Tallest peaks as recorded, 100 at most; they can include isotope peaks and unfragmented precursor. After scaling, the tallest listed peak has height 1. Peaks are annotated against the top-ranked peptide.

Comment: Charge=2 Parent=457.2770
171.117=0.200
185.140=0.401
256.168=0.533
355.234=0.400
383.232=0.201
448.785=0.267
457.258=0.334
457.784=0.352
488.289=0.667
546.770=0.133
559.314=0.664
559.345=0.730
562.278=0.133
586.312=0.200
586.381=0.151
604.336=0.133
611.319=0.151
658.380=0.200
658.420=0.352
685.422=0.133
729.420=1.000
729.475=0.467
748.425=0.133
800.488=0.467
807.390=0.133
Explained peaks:
729.42  y7
488.29  y4
559.31  y5
256.17  b3
800.49  y8
355.23  b4
171.12  int AV
658.38  y6
Peptide call: LAAVAAEIR (0.99)
Molecular formula: C40H72N12O12
Calculated monoisotopic mass: 912.5393 Da
Precursor mass error: +0.2 ppm
Matched intensity: 48%
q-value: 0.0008
Source protein: 3-ketoacyl reductase GL8B (LOC103653730, Q6A4M2)
Position in protein: 93-101
Species: Zea mays
Residues whose order the peaks leave open: A6-R9

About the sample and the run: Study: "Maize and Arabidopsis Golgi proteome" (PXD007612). Species listed for the study: Arabidopsis thaliana and Zea mays. Sucrose-gradient flotation centrifugation of membranes, optional free-flow electrophoresis fractionation, acetone precipitation, overnight trypsin digestion; nanoLC on C18 ChromXP trap and analytical columns (120 min) coupled to a TripleTOF 5600 plus. Digest: trypsin. Instrument: TripleTOF 5600.